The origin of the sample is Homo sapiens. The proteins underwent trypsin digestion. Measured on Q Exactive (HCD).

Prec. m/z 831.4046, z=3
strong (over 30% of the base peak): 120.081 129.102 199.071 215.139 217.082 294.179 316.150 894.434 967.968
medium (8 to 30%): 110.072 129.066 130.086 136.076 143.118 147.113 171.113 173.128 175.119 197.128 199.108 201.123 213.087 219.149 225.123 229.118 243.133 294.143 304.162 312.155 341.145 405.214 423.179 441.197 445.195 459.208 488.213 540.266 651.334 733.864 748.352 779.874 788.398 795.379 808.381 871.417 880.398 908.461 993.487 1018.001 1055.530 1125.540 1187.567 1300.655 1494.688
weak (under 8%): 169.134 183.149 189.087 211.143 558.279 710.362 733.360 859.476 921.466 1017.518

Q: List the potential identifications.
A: EISEVFPDQFIH(cam)LGGDEVEFK (fairly high, 90%)

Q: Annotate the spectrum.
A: 147.113 = y1 +K | 294.179 = y2 +F | 651.334 = y5 +EVE | 880.398 = y8 +GGD | 993.487 = y9 +L | 1187.567 = y10 +H(cam) | 1300.655 = y11 +I | 788.398 = y13++ +QF | 894.434 = y15++ +PD | 967.968 = y16++ +F | 1125.540 = y19++ +SEV | 243.133 = b2 +EI | 459.208 = b4 +SE | 558.279 = b5 +V | 129.102 = y1-H2O | 130.086 = y1-NH3 | 405.214 = y3-H2O | 748.352 = y6-H2O | 779.874 = y13-NH3++ | 225.123 = b2-H2O | 312.155 = b3-H2O | 441.197 = b4-H2O | 540.266 = b5-H2O | 215.139 = a2 | 143.118 = LG-CO internal | 171.113 = LG internal | 173.128 = IS-CO internal | 189.087 = SE-CO internal | 199.071 = SE-H2O internal | 201.123 = IS internal | 213.087 = PD internal | 217.082 = SE internal | 229.118 = EV internal | 316.150 = SEV internal | 341.145 = PDQ internal | 488.213 = FPDQ internal | 795.379 = PDQFIH(cam) internal | 110.072 = H immonium | 120.081 = F immonium

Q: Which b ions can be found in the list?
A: b2, b4 and b5.